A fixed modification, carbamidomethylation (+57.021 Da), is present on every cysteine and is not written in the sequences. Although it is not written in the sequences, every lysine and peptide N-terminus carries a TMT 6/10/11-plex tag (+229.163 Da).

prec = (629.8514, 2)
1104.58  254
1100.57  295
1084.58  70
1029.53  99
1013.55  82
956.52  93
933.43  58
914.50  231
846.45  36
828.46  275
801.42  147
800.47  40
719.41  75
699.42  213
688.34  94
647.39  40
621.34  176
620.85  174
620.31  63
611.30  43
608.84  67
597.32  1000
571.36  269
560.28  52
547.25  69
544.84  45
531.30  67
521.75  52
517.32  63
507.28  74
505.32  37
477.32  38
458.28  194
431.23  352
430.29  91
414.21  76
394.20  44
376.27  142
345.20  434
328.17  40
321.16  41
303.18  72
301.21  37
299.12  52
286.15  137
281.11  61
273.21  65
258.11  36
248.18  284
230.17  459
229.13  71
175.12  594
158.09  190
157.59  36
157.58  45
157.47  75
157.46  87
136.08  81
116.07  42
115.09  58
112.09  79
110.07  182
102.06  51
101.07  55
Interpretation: DILQEQGAR
Est. probability: 0.99
Other candidates: nothing close
Mods: only the fixed ones
Mass error: +0.2 ppm
Bond coverage: 8 of 8
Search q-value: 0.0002
Observed mass: 1257.688 Da
Residues whose order the peaks leave open: none
Labelled peaks:
175.12: y_1
230.17: whole tag
345.20: b_1
431.23: y_4
828.46: b_5
571.36: b_3
914.50: y_8
699.42: b_4
458.28: b_2
158.09: y_1-NH3
621.34: parent-NH3²⁺
620.85: parent-H2O²⁺
801.42: y_7
286.15: y_3-NH3
688.34: y_6
956.52: b_6
430.29: a_2
1013.55: b_7
112.09: R-NH3 immonium
414.21: y_4-NH3
303.18: y_3
229.13: y_2-NH3
1084.58: b_8
101.07: Q immonium
560.28: y_5
102.06: E immonium
800.47: a_5
258.11: internal QE

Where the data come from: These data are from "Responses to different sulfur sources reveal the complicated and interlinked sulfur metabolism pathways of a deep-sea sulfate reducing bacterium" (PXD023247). Species sampled: Oceanidesulfovibrio marinus. Digestion was done with trypsin. Tandem mass spectra were obtained on Q Exactive Plus by means of HCD fragmentation.